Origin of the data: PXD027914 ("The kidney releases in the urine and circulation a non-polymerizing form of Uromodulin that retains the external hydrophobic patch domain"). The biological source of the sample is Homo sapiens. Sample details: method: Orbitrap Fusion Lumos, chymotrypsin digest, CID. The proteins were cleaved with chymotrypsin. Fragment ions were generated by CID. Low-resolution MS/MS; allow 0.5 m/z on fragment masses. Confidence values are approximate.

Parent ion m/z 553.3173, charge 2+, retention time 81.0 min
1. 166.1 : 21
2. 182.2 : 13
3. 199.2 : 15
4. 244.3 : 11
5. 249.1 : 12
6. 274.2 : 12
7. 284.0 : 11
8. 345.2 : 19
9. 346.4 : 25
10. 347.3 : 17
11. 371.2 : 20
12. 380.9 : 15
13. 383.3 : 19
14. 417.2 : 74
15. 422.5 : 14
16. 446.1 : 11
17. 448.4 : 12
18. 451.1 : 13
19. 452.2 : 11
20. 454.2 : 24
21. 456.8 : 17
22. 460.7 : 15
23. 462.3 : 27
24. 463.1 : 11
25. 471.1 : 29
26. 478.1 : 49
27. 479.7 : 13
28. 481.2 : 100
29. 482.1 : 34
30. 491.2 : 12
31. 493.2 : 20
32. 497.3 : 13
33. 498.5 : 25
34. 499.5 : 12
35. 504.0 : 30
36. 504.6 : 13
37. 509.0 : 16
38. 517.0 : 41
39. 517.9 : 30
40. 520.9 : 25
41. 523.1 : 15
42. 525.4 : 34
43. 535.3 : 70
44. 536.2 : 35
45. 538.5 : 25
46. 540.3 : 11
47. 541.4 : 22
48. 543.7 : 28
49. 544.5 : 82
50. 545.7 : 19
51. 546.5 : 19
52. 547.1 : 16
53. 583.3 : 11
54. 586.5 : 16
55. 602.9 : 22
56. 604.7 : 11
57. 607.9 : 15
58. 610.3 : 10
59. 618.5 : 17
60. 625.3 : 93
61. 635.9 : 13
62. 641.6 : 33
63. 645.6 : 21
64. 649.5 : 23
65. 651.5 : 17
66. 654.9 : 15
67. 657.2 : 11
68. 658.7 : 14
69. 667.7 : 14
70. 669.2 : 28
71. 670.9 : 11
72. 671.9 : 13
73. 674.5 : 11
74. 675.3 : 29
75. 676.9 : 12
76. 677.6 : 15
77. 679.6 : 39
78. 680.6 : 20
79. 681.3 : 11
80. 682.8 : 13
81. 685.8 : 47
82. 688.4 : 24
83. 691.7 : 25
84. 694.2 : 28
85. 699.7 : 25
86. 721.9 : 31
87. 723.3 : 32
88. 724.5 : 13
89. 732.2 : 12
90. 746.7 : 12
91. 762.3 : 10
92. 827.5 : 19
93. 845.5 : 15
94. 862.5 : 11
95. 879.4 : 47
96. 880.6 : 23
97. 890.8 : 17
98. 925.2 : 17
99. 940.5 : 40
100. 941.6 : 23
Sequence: ILGVDSKNIF
Certainty: 0.90
Lower-ranked matches: none found
Chemical formula: C51H84N12O15 | Calculated mass: 1104.6179 Da | Precursor error: +1.9 ppm | Matched intensity: 15% | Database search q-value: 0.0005 | Source protein: Apolipoprotein B-100 (APOB, P04114) | Measured neutral mass: 1104.620 Da | Cleavage: one end was not made by the enzyme | Residues whose order the peaks leave open: D5-N8
What each peak is:
ion	m/z
y1	166.1
a2	199.2
b3	284.0
b4	383.3
prec-H2O++	544.5
y6	723.3
y6 isotope	724.5
b8	827.5
y8	879.4
y8 isotope	880.6
b9	940.5
b9 isotope	941.6